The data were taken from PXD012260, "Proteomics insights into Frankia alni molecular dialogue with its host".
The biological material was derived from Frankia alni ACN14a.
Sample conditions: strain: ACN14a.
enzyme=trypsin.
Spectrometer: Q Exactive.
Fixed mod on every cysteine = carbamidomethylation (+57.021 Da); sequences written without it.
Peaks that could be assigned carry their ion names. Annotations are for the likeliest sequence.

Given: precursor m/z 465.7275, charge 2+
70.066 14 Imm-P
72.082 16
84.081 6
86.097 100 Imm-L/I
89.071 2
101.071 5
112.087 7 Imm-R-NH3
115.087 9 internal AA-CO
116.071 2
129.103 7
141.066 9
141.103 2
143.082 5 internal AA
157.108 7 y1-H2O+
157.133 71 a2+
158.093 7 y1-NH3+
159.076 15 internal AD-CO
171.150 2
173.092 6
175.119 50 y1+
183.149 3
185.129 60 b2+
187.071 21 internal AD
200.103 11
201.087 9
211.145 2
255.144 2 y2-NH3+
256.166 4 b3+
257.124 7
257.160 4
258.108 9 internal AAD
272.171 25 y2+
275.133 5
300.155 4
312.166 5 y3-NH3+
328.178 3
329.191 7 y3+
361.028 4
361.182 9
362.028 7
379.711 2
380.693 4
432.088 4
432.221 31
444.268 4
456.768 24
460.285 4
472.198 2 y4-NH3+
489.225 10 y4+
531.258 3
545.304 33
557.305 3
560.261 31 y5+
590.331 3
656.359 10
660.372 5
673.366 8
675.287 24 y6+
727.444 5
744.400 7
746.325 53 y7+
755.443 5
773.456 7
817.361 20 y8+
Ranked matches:
1. LAADACGPR, confident
Chemical formula: C37H63N13O13S
Precursor error: +1.7 ppm
From protein: Levansucrase (Beta-D-fructofuranosyl transferase) (Sucrose 6-fructosyl transferase) (FRAAL2465, Q0RMY2)
Location: 18-26
Species: Frankia alni
Precursor neutral mass: 929.440 Da
Order not shown by the fragments: none
Looks chimeric with: RIAESVVR, 2+, precursor 465.28. Ions: 460.285 -> y4+, 557.305 -> b5+, 660.372 -> y6+, 755.443 -> b7+, 773.456 -> y7+